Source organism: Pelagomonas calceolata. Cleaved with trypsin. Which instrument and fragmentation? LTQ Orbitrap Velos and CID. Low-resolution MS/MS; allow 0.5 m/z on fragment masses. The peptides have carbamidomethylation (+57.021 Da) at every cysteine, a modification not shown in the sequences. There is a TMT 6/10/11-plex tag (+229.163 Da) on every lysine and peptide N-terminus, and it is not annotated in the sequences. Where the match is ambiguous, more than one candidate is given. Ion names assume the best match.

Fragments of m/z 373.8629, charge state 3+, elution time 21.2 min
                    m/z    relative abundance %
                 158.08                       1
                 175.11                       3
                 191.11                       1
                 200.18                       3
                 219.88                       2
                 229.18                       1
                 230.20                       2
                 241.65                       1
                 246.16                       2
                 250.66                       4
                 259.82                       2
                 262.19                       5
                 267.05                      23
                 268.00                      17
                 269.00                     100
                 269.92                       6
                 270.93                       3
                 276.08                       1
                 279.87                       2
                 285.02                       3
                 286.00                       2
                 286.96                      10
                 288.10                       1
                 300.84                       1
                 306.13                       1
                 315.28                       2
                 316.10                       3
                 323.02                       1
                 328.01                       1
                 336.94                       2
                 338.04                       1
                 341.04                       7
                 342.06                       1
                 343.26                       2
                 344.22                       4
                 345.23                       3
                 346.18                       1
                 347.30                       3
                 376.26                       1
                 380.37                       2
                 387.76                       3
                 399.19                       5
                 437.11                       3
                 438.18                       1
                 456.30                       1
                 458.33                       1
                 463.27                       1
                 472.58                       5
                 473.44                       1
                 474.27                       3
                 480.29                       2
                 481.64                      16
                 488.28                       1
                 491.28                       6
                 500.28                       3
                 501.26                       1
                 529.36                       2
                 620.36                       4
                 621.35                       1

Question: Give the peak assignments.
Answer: y1 +R (175.11), y2 +S (262.19), y3 +H (399.19), y4 +T (500.28), y4^2 (250.66), b2 +GG (344.22), b3 +F (491.28), b4 +E (620.36), y4 M+1 (501.26), b4 M+1 (621.35)

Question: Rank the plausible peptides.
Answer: GGFETHSR, probability 99%

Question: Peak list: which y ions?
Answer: y1, y2, y3 and y4.

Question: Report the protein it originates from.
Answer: PH domain-containing protein (PECAL_5P27660, A0A8J2SX27), residues 181 to 188; number of other genes with the same peptide: 1.